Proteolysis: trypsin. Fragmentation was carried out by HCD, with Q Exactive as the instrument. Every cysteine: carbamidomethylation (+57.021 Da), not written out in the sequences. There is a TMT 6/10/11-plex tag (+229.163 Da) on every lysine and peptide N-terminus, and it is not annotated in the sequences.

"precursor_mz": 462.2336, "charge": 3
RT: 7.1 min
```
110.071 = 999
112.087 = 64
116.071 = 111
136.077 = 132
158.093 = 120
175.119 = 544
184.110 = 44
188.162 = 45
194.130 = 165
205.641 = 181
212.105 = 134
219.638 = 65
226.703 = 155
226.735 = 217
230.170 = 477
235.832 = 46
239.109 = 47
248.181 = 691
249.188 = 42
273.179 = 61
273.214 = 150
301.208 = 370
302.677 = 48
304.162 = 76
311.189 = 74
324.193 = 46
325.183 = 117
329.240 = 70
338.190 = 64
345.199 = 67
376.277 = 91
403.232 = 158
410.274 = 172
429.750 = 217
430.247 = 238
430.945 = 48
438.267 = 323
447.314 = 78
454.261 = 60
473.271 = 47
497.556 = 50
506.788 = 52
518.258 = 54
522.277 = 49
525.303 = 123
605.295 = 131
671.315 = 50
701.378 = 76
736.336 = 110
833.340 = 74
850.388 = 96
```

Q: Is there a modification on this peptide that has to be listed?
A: No, none to report.

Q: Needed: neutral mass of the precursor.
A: The value is 1383.679 Da, the product of (m/z − 1.00728) and 3.

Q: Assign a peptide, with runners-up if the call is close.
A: AHPNMSDVER [very likely, 90%]

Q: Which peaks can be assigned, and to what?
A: 110.071 (immonium H), 112.087 (immonium R-NH3), 158.093 (y1-NH3), 175.119 (y1), 184.110 (internal-PN-CO), 212.105 (internal-PN), 219.638 (b2^2+), 230.170 (tag ion), 273.214 (a1), 301.208 (b1), 304.162 (y2), 325.183 (b4^2+), 403.232 (y3), 410.274 (a2), 438.267 (b2), 518.258 (y4), 605.295 (y5), 736.336 (y6), 833.340 (y7-NH3), 850.388 (y7)